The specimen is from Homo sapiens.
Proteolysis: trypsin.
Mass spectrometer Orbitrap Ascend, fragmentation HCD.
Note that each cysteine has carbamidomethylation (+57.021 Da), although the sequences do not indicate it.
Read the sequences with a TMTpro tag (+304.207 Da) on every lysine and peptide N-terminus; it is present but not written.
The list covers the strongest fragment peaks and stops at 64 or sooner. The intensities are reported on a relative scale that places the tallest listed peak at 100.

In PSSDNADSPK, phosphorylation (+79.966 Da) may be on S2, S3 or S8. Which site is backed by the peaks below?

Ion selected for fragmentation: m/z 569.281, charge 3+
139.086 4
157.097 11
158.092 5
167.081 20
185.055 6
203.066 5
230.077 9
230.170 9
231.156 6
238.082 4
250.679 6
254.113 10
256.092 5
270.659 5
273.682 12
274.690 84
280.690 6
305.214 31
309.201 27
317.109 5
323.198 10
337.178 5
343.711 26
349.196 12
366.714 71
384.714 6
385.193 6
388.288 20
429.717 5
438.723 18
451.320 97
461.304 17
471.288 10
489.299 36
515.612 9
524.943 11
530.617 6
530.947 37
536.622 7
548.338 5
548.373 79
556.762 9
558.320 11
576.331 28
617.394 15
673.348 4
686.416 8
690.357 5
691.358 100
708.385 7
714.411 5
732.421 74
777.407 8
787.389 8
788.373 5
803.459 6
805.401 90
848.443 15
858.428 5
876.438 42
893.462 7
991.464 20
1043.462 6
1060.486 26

The modification resides on S8; written in full, PSSDNADS[+79.9663]PK. Ion(s) b4 at 691.358, b5 at 805.401 and b6 at 876.438: match for S8, no match for S3. b4 at 691.358, b5 at 805.401 and b6 at 876.438 can be matched with the modification on S8, but not with it on S2.

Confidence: high
Fragment ions:
* 185.06 = int(SD-H2O)
* 203.07 = int(SD)
* 230.08 = int(DN)
* 274.69 = y2++
* 305.21 = tag ion
* 309.20 = y3-H3PO4++
* 317.11 = int(SDN)
* 366.71 = y4-H3PO4++
* 451.32 = y1
* 461.30 = a2
* 471.29 = b2-H2O
* 489.30 = b2
* 536.62 = prec-H3PO4+++
* 548.34 = a3
* 548.37 = y2
* 558.32 = b3-H2O
* 576.33 = b3
* 617.39 = y3-H3PO4
* 673.35 = b4-H2O
* 691.36 = b4
* 732.42 = y4-H3PO4
* 777.41 = a5
* 787.39 = b5-H2O
* 788.37 = b5-NH3
* 803.46 = y5-H3PO4
* 805.40 = b5
* 848.44 = a6
* 858.43 = b6-H2O
* 876.44 = b6
* 991.46 = b7
* 1060.49 = b8-H3PO4